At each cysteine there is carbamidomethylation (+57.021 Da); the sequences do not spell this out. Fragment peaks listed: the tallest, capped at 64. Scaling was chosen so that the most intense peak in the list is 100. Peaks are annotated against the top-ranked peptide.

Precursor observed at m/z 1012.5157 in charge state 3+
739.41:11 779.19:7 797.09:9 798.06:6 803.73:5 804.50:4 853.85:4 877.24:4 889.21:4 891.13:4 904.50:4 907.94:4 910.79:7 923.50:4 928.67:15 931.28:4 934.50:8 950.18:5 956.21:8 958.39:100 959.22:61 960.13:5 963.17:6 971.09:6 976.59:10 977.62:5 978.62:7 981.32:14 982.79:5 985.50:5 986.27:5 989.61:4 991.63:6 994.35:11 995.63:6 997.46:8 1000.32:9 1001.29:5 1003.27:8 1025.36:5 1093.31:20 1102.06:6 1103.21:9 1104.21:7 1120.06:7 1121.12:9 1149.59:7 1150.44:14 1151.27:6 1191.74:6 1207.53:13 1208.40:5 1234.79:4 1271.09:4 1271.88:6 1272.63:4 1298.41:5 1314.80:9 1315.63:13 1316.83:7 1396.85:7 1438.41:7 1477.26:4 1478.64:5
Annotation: [(1025.36, "y9"), (739.41, "y13(2+)"), (1093.31, "y20(2+)"), (1150.44, "y21(2+) +N"), (1207.53, "y22(2+) +D"), (1271.88, "y23(2+) +Q"), (1315.63, "y24(2+) +S"), (934.50, "y26(3+) +AT"), (958.39, "y17(2+) or y27(3+)")]
Candidate: YAATSQDNGLVPIVEPEILLDGEHGIER (confidence 90%)
PTMs: none
Chemical formula: C133H211N35O46
Calculated monoisotopic mass: 3034.5247 Da
Precursor mass error: +0.2 ppm
Explained intensity: 32%

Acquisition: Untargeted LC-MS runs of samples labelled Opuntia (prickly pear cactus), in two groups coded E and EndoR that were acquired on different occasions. Enzyme: trypsin. Fragmentation | CID. MS2 resolution: low (0.5 m/z tolerance).